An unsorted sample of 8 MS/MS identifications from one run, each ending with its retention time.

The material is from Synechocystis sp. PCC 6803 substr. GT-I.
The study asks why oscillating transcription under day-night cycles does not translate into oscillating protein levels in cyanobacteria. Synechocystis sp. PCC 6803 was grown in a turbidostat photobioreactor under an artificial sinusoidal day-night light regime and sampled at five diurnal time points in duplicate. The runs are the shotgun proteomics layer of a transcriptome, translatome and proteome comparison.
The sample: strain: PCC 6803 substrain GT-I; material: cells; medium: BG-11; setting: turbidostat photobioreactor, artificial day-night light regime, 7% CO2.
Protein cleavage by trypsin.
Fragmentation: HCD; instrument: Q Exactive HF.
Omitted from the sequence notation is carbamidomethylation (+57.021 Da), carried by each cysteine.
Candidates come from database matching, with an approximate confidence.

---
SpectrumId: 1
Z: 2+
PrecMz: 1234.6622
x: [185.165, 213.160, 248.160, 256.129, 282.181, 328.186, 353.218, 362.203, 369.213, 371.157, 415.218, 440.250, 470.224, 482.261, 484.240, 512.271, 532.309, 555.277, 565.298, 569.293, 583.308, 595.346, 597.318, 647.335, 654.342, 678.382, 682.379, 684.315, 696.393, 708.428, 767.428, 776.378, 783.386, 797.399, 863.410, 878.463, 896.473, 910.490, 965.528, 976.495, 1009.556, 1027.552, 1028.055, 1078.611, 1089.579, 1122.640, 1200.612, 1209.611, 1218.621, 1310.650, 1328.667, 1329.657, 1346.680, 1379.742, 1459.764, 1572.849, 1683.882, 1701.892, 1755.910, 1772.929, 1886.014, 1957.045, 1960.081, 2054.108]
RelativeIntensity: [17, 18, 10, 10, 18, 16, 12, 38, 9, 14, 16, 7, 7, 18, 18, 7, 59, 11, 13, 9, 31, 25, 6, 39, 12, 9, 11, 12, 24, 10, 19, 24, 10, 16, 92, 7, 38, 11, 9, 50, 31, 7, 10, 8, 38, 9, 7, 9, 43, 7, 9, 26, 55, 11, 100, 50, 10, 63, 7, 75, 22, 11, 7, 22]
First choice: IVDSPALAEIIQELLSEN[Deamidated]GINTK (prob. 0.99)
Annotated peaks: {"1459.764": "y13", "863.410": "y8", "1772.929": "y16", "1701.892": "y15", "532.309": "y5", "1346.680": "y12", "1572.849": "y14", "976.495": "y9", "1218.621": "y11", "647.335": "y6", "1089.579": "y10", "896.473": "b9", "362.203": "y3", "583.308": "b6", "1009.556": "b10", "1329.657": "y12-17", "595.346": "int. PALAEI", "776.378": "y7", "696.393": "b7", "2054.108": "y19", "1886.014": "y17", "767.428": "b8", "482.261": "int. PALAE", "282.181": "int. PAL", "213.160": "b2", "185.165": "a2", "415.218": "b4", "328.186": "b3", "371.157": "int. DSPA", "565.298": "b6-18", "353.218": "int. PALA", "1379.742": "b13", "1957.045": "y18", "248.160": "y2", "1028.055": "y19(2+) 13C", "1683.882": "y15-18", "256.129": "int. SPA", "1328.667": "y12-18", "1122.640": "b11", "678.382": "b7-18", "369.213": "int. SPAL", "1200.612": "y11-18", "1755.910": "y16-17", "512.271": "b5", "1027.552": "y19(2+)", "878.463": "b9-18"}
RT: 81.2 min

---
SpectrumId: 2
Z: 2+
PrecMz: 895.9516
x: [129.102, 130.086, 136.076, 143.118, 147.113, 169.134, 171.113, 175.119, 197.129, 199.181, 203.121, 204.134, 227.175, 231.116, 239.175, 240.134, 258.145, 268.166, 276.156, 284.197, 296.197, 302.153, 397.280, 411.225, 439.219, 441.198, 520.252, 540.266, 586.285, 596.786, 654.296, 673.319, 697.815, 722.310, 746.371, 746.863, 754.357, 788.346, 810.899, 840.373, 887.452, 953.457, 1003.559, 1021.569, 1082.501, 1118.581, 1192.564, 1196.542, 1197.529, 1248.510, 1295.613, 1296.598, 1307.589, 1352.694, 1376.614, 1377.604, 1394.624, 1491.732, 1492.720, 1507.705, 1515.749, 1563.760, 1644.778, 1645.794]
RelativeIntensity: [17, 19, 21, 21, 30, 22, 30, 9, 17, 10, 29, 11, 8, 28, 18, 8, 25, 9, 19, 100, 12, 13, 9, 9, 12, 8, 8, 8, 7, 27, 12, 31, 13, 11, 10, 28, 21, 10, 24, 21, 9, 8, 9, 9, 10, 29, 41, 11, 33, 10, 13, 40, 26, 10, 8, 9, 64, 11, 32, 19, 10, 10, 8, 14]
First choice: GLLLSN[Deamidated]TFRN[Deamidated]SFYEK (prob. 0.99)
Annotated peaks: {"284.197": "b3", "1394.624": "y11", "1192.564": "y9", "673.319": "y5", "171.113": "b2", "147.113": "y1", "1118.581": "b10", "596.786": "y9(2+)", "1307.589": "y10", "258.145": "y2-18", "810.899": "y13(2+)", "754.357": "y12(2+)", "143.118": "a2", "136.076": "immonium Y", "1507.705": "y12", "130.086": "y1-17", "276.156": "y2", "129.102": "y1-18", "1645.794": "b14 13C", "697.815": "y11(2+)", "439.219": "y3", "654.296": "y10(2+)", "1352.694": "b12", "1515.749": "b13", "788.346": "y6", "199.181": "int. LL-28", "397.280": "b4", "1377.604": "y11-17", "1003.559": "b9", "520.252": "int. N[Deamidated]TFR", "1644.778": "b14", "1376.614": "y11-18", "227.175": "int. LL", "586.285": "y4"}
RT: 49.3 min

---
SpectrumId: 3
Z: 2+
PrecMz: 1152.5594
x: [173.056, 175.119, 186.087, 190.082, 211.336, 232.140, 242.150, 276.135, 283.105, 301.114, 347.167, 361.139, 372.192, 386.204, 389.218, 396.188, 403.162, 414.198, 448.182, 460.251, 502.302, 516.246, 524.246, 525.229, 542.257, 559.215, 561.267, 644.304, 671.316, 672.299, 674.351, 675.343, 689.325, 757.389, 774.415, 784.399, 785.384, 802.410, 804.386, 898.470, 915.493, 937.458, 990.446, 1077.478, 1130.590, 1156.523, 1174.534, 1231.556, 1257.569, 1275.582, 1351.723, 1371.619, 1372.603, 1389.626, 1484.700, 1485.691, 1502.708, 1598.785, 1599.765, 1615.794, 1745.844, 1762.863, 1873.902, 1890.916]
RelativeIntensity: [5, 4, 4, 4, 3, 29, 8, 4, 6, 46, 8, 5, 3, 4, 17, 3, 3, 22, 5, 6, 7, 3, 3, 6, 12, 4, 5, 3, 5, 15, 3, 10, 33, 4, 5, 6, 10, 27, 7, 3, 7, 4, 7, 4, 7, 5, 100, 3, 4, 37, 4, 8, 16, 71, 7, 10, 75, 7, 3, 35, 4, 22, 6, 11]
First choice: N[Deamidated]GQIQFIINTPSGEESQLDGR (prob. 0.95)
Annotated peaks: {"1174.534": "y11", "1502.708": "y14", "1389.626": "y13", "301.114": "b3", "1275.582": "y12", "1615.794": "y15", "689.325": "b6", "232.140": "y2", "802.410": "b7", "1762.863": "y16", "414.198": "b4", "389.218": "int. IQF", "1372.603": "y13-17", "672.299": "b6-17", "542.257": "b5", "1890.916": "y17", "1485.691": "y14-17", "785.384": "b7-17", "675.343": "y6", "242.150": "int. QI", "347.167": "y3", "1371.619": "y13-18", "804.386": "y7", "990.446": "y9", "915.493": "b8", "502.302": "int. IQFI", "1130.590": "b10", "1484.700": "y14-18", "460.251": "y4", "525.229": "b5-17", "283.105": "b3-18", "784.399": "b7-18", "1873.902": "y17-17", "774.415": "a7", "1156.523": "y11-18", "671.316": "b6-18", "173.056": "b2", "276.135": "int. QF", "186.087": "int. GQ", "1257.569": "y12-18", "937.458": "y17-17(2+)", "175.119": "y1", "1077.478": "y10", "386.204": "a4", "1745.844": "y16-17", "898.470": "b8-17", "396.188": "b4-18", "524.246": "b5-18"}
RT: 52.9 min

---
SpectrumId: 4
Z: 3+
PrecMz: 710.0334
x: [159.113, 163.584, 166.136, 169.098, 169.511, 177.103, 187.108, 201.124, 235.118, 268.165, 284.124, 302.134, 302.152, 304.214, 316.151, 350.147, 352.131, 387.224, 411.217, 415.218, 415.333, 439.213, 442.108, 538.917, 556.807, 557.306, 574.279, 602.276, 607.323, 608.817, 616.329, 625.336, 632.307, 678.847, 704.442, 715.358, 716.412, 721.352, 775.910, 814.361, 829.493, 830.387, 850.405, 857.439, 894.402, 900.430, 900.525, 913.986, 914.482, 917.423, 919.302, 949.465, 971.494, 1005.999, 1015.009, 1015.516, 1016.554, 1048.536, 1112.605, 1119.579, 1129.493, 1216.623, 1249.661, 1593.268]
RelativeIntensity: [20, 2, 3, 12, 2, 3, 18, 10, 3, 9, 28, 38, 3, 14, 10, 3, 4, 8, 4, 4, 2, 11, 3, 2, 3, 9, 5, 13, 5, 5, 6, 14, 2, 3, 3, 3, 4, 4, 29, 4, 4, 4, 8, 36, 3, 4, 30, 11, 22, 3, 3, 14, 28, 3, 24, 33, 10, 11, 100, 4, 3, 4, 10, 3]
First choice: VSDLYGMIHPN[Deamidated]ALNNLTVR (prob. 0.98)
Annotated peaks: {"1112.605": "y10", "302.134": "b3", "857.439": "y15(2+)", "1015.516": "y18(2+) 13C", "900.525": "y8", "775.910": "y14(2+)", "284.124": "b3-18", "971.494": "y17(2+)", "1015.009": "y18(2+)", "914.482": "y16(2+) 13C", "159.113": "a2", "187.108": "b2", "625.336": "y11(2+)", "169.098": "b2-18", "913.986": "y16(2+)", "439.213": "int. GMIH", "1249.661": "y11", "316.151": "int. SDL", "201.124": "int. TV", "387.224": "a4", "616.329": "y11-18(2+)", "352.131": "int. YGM", "716.412": "y6", "829.493": "y7", "415.218": "b4", "556.807": "y10(2+)", "1005.999": "y18-18(2+)", "350.147": "int. HPN[Deamidated]", "235.118": "int. HP", "302.152": "int. GMI"}
RT: 52.2 min

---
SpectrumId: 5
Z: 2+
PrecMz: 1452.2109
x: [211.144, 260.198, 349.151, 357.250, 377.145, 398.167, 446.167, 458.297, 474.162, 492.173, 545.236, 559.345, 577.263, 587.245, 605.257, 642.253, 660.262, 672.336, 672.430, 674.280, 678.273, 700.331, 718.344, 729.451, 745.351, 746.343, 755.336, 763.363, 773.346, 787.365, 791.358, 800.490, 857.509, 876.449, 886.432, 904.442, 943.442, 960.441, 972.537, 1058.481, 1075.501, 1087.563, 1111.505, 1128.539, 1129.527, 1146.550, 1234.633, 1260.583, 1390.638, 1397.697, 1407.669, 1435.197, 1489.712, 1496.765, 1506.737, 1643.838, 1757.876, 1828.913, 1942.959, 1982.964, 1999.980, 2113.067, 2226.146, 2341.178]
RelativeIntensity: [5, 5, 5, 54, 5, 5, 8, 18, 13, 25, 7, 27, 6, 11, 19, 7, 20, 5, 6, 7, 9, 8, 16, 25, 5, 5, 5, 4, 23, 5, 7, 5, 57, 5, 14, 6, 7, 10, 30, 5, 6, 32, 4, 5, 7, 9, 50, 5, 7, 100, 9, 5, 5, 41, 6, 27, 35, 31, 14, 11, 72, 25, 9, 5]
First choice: SVN[Deamidated]GGFDLLGNANFVYFDDGAGITTPLK (prob. 0.90)
Annotated peaks: {"1397.697": "y13", "1999.980": "y19", "857.509": "y9", "357.250": "y3", "1234.633": "y12", "1496.765": "y14", "1757.876": "y16", "1087.563": "y11", "1828.913": "y17", "972.537": "y10", "559.345": "y5", "1643.838": "y15", "2113.067": "y20", "729.451": "y7", "773.346": "b8-18", "660.262": "b7-18", "458.297": "y4", "1942.959": "y18", "886.432": "b9-18", "1982.964": "y19-17", "678.273": "b7", "2226.146": "y21", "1146.550": "b12", "1129.527": "b12-17", "1390.638": "b14-17", "791.358": "b8", "545.236": "b6-18", "904.442": "b9", "1506.737": "b15", "672.430": "y6", "1075.501": "b11", "800.490": "y8", "260.198": "y2", "1128.539": "b12-18", "398.167": "b5-18", "876.449": "a9", "2341.178": "y22", "211.144": "int. PL", "377.145": "int. N[Deamidated]GGF", "1058.481": "b11-17", "1260.583": "b13", "763.363": "a8"}
RT: 72.5 min

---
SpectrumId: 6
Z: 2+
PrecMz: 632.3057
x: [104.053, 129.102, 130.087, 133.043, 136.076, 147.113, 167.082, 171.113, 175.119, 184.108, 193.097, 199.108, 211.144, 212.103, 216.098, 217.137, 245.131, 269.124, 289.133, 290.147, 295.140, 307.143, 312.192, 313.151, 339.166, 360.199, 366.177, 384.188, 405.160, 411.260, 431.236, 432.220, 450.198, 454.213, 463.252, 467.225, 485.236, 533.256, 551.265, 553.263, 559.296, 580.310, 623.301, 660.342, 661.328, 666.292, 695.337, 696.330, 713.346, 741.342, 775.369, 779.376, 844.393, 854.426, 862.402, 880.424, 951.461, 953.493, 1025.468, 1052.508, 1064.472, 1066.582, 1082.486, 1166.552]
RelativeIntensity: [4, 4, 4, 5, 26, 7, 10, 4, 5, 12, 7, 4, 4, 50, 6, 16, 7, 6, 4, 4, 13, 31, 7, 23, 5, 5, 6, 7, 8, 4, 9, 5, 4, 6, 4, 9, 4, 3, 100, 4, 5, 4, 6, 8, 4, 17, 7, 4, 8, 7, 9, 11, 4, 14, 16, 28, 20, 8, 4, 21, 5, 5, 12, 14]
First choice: PNTATIDPFCK (prob. 0.99)
Annotated peaks: {"551.265": "y4", "212.103": "b2", "307.143": "y2", "880.424": "y7", "313.151": "b3", "1052.508": "y9", "951.461": "y8", "666.292": "y5", "1166.552": "y10", "295.140": "b3-18", "184.108": "a2", "779.376": "y6", "467.225": "b5-18", "405.160": "int. PFC", "713.346": "b7", "384.188": "b4", "695.337": "b7-18", "147.113": "y1", "216.098": "int. NT", "623.301": "prec-18(2+)", "366.177": "b4-18", "454.213": "y3", "133.043": "immonium C(cam)", "129.102": "y1-18", "485.236": "b5", "130.087": "y1-17", "580.310": "b6-18", "289.133": "y2-18", "533.256": "y4-18"}
RT: 38.6 min

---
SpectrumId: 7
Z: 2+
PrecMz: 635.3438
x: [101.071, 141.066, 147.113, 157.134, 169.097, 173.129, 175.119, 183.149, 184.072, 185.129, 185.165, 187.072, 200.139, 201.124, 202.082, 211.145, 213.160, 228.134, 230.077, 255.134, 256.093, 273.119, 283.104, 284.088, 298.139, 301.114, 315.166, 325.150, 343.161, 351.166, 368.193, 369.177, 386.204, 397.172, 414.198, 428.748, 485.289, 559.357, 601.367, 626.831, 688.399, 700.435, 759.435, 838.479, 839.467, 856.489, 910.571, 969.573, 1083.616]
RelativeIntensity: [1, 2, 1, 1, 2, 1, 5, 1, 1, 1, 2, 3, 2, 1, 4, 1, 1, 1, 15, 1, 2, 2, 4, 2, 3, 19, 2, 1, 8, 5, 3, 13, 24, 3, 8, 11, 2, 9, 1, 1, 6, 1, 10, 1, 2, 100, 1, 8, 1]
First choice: AN[Deamidated]NLPAEGTLIR (prob. 0.98)
Annotated peaks: {"856.489": "y8", "386.204": "a4", "301.114": "b3", "230.077": "int. N[Deamidated]N", "428.748": "y8(2+)", "759.435": "y7", "559.357": "y5", "343.161": "int. N[Deamidated]NL", "969.573": "y9", "414.198": "b4", "688.399": "y6", "175.119": "y1", "283.104": "b3-18", "202.082": "int. N[Deamidated]N-28", "397.172": "b4-17", "298.139": "int. PAE", "187.072": "b2", "485.289": "y9(2+)", "273.119": "a3", "200.139": "int. NL-28", "284.088": "b3-17", "169.097": "int. PA", "839.467": "y8-17", "838.479": "y8-18", "228.134": "int. NL", "1083.616": "y10", "626.831": "prec-17(2+)", "183.149": "int. LP-28", "211.145": "int. LP"}
RT: 40.1 min

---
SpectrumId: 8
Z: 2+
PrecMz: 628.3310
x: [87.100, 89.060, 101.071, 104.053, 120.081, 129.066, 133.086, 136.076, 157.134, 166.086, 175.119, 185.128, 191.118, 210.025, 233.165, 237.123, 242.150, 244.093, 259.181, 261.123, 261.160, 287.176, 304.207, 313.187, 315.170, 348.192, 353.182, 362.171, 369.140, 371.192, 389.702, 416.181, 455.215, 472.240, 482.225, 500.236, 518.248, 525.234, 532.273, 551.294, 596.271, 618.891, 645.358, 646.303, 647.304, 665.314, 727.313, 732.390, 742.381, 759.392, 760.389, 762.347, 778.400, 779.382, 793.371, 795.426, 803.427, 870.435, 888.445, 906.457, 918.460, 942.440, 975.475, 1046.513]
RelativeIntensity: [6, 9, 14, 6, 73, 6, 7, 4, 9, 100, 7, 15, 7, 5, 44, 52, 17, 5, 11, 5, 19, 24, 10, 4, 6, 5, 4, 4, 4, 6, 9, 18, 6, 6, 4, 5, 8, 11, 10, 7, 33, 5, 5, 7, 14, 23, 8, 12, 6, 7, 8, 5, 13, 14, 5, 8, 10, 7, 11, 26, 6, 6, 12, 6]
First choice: FLSSTELQIAF (prob. 0.99)
Annotated peaks: {"166.086": "y1", "120.081": "immonium F", "237.123": "y2", "233.165": "a2", "906.457": "b8", "665.314": "b6", "261.160": "b2", "242.150": "int. LQ", "185.128": "int. IA", "647.304": "b6-18", "101.071": "immonium Q", "778.400": "b7", "888.445": "b8-18", "803.427": "y7-18", "157.134": "int. IA-28", "760.389": "b7-18", "371.192": "int. ELQ", "472.240": "int. TELQ", "348.192": "b3", "353.182": "int. ELQ-18", "313.187": "int. QIA"}
RT: 67.5 min